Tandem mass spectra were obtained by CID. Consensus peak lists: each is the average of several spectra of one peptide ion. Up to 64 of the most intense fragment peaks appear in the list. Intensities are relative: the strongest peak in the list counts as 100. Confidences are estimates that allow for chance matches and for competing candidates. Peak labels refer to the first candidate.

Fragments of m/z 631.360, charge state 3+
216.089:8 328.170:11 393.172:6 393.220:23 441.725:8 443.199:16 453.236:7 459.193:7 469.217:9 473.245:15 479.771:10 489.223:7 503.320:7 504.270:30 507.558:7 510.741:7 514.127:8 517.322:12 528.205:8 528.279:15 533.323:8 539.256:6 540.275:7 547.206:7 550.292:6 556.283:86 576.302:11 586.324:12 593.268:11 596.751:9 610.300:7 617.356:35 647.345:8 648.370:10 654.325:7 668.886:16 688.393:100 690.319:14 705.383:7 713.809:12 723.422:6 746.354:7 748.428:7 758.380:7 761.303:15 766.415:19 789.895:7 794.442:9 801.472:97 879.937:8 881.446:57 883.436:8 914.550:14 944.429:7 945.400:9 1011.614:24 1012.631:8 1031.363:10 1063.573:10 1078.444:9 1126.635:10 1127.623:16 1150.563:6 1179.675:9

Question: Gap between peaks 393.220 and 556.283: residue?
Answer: The gap is 163.063, which matches tyrosine (Y), residue mass 163.063.

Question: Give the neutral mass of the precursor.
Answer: 1891.058 Da, where the mass equals 3 times (m/z − 1.00728).

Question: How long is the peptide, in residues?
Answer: It contains 17 residues.

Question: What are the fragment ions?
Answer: 504.270 is y4; 617.356 is y5 +L; 688.393 is y6 +A; 801.472 is y7 +L; 914.550 is y8 +L; 1011.614 is y9 +P; 1126.635 is y10 +D; 668.886 is y12^2 +PI; 393.220 is b4; 556.283 is b5 +Y; 766.415 is b7 +PI; 881.446 is b8 +D; 528.279 is a5; 489.223 is internal YPID; 1012.631 is y9 iso1

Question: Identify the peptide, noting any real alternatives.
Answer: HAIAYPIDPLLALEISR, probability 99%

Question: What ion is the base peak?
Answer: mz=688.393; ion=y6; description=the last 6 residues (ALEISR), charge 1+

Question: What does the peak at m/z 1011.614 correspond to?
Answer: m/z 1011.614 is y9: the last 9 residues (PLLALEISR), charge 1+.